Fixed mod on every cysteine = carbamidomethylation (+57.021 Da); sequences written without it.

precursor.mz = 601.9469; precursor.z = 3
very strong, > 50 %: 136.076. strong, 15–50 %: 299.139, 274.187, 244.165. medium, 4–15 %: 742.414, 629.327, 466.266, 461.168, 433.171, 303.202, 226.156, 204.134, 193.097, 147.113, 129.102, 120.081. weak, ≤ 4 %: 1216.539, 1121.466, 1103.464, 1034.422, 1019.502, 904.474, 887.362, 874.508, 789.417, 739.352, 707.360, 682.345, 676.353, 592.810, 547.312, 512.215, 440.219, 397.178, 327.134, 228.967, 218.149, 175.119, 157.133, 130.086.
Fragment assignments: 147.113 (y1 +K) | 244.165 (y2 +P) | 739.352 (y13++) | 327.134 (b2 +YY) | 129.102 (y1-H2O) | 130.086 (y1-NH3) | 226.156 (y2-H2O) | 874.508 (y8-CH4SO) | 299.139 (a2) | 120.081 (immonium F) | 136.076 (immonium Y)
Putative peptide: YYDGETHSM[Oxidation]LFSIPK
Confidence: 0.60
Competing matches: another sequence or form (confidence 0.40)
Observed mass: 1802.819 Da

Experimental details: Recorded for this sample: organism: Metallosphaera javensis and Candidatus Micrarchaeota ARM-1; material: whole cells; treatment: co-culture with symbiont ARM-1. Cleaved with trypsin. Instrument = Orbitrap Exploris 480; fragmentation = HCD.